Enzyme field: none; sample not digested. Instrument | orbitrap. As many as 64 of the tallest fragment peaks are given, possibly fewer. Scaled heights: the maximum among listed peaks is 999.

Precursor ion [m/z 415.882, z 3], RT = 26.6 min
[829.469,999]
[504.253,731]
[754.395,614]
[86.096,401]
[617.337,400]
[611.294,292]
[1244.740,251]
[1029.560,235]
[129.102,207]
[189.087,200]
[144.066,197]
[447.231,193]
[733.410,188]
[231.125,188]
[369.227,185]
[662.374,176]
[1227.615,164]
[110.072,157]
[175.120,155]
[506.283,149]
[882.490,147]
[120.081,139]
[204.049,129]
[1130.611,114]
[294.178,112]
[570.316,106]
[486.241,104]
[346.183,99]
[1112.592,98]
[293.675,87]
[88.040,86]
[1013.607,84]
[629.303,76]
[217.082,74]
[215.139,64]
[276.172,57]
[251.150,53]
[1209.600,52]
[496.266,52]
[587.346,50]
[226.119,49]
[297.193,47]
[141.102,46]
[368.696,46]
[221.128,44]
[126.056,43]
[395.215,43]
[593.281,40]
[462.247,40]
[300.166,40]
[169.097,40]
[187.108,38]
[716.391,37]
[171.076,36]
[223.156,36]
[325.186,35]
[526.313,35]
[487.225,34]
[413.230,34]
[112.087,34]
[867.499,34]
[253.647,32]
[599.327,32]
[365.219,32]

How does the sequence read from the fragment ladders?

The precursor at m/z 415.882, charge 3+, has a neutral mass of 1244.624 Da.

y ladder as read from the C-terminus, with water plus a proton (19.018) as the base:
y1 175.120: +156.102 = R
y3 346.183: +171.063 = maybe G + N; order not shown
y4 447.231: +101.048 = T
y5 504.253: +57.022 = G
y6 617.337: +113.084 = L/I
y7 754.395: +137.058 = H
y8 882.490: +128.095 = K
y9 1029.560: +147.070 = F
y10 1130.611: +101.051 = T
Subtract the last y ion from the whole peptide (MH+): 115.02 = D

b series read N-terminus first; origin at a proton (1.007):
b2 217.082: +216.075 = maybe C + L/I, or D + T, or E + S; order not shown
b 629.303: +412.221 = a gap (residues unknown)

Putting the steps together: DTFKHLGT[171.063 Da]R. This is not a full sequence. L = Leu or Ile.

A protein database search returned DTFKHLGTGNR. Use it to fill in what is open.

171.063: GN, 171.064 by calculation
Total: 1244.626 Da calculated, 1244.624 Da from the precursor.

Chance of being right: 99%
Assignments:
86.10  immonium L/I
88.04  a1+
110.07  immonium H
112.09  immonium R-NH3
120.08  immonium F
175.12  y1+
189.09  a2+
217.08  b2+
223.16  internal HL-CO
251.15  internal HL
276.17  internal FK
300.17  y6-H2O++
346.18  y3+
368.70  y7-H2O++
413.23  internal FKH
447.23  y4+
486.24  y5-H2O+
487.23  y5-NH3+
504.25  y5+
506.28  y9-H2O++
526.31  internal FKHL
599.33  y6-H2O+
611.29  b5-H2O+
617.34  y6+
629.30  b5+
754.40  y7+
882.49  y8+
1029.56  y9+
1112.59  y10-H2O+
1130.61  y10+